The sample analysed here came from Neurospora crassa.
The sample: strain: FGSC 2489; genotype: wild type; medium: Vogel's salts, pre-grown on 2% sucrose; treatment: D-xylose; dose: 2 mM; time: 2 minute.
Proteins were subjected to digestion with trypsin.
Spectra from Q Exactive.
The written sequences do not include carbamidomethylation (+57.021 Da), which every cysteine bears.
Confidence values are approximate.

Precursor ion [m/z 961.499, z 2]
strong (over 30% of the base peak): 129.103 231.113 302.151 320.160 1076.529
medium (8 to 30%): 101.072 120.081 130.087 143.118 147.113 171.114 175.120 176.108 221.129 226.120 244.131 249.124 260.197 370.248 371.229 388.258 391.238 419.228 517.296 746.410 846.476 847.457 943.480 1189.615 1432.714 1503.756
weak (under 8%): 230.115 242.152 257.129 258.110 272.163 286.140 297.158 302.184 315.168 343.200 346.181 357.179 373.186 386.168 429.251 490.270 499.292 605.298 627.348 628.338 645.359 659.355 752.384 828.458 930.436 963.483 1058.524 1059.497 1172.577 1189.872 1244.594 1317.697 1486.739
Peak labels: y1 +K = 147.11; y2 +I = 260.20; y3 +Q = 388.26; y4 +E = 517.30; y5 +Q = 645.36; y6 +T = 746.41; y7 +T = 847.46; y9 +ND = 1076.53; y10 +I = 1189.62; y11 +K = 1317.70; y11++ = 659.36; y12 +D = 1432.71; y13 +A = 1503.76; y13++ = 752.38; b2 +FT = 249.12; b3 +A = 320.16; b4 +V = 419.23; b5 +A = 490.27; b6 +D = 605.30; b8 +KI = 846.48; y1-H2O = 129.10; y1-NH3 = 130.09; y3-H2O = 370.25; y3-NH3 = 371.23; y4-H2O = 499.29; y5-H2O = 627.35; y5-NH3 = 628.34; y9-NH3 = 1059.50; y10-NH3 = 1172.58; y13-NH3 = 1486.74; b2-H2O = 231.11; b3-H2O = 302.15; b8-H2O = 828.46; b9-NH3 = 943.48; b10-NH3 = 1058.52; a2 = 221.13; a4 = 391.24; int. AV-CO = 143.12; int. AV = 171.11; int. TQ = 230.12; int. QI = 242.15; int. DK = 244.13; int. QE = 258.11; int. TAV = 272.16; int. VAD = 286.14; int. ADK = 315.17; int. TAVA = 343.20; int. AVAD = 357.18; int. QEQ = 386.17; Q immonium = 101.07; F immonium = 120.08
Best candidate: FTAVADKINDTTQEQIK [very strong, 99%]
Elemental formula: C83H136N22O30
Monoisotopic mass: 1920.9793 Da
Cleavages seen: 14 of 16
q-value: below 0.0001
Source protein: Phenylalanine--tRNA ligase alpha subunit (NCU05095, Q1K5N8)
Protein positions: 131-147
Organism: Neurospora crassa
Measured neutral mass: 1920.983 Da